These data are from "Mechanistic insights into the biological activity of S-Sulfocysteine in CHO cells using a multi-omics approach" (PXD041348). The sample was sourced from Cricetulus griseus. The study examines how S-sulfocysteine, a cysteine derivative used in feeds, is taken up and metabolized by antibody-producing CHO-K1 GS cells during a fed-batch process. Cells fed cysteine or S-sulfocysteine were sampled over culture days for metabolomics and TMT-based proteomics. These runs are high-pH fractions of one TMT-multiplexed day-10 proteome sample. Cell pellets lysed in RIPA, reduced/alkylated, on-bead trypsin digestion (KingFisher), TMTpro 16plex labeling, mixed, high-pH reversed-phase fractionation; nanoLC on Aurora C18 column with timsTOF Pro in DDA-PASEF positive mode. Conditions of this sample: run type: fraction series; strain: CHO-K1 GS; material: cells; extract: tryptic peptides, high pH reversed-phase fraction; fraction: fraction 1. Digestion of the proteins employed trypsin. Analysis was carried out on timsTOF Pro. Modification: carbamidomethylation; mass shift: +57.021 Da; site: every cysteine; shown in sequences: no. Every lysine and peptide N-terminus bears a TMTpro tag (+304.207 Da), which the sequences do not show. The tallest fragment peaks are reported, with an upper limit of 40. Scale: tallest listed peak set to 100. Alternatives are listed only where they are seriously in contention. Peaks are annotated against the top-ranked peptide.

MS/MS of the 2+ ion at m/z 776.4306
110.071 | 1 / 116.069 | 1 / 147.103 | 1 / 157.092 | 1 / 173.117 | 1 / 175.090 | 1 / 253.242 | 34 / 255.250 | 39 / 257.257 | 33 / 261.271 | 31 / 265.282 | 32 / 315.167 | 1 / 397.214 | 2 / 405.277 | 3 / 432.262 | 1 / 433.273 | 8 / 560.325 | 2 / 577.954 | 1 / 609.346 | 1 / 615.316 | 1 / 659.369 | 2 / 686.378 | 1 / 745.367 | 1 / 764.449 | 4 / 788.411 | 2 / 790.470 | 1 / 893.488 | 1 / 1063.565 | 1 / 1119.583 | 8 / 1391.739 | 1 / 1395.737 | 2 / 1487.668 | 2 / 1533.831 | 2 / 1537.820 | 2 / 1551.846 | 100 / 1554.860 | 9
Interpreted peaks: 764.45 y(4), 893.49 y(5), 1119.58 y(7), 433.27 b(1), 659.37 b(3), 788.41 b(4), 405.28 a(1), 1551.85 precursor
Plausible peptides:
1. QPEEPESK: 0.90
PTMs: only the fixed ones | Calculated monoisotopic mass: 1550.8437 Da | Explained intensity: 38% | Cleavages seen: 3 of 7 | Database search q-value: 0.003 | Order not shown by the fragments: P2-E3, P5-K8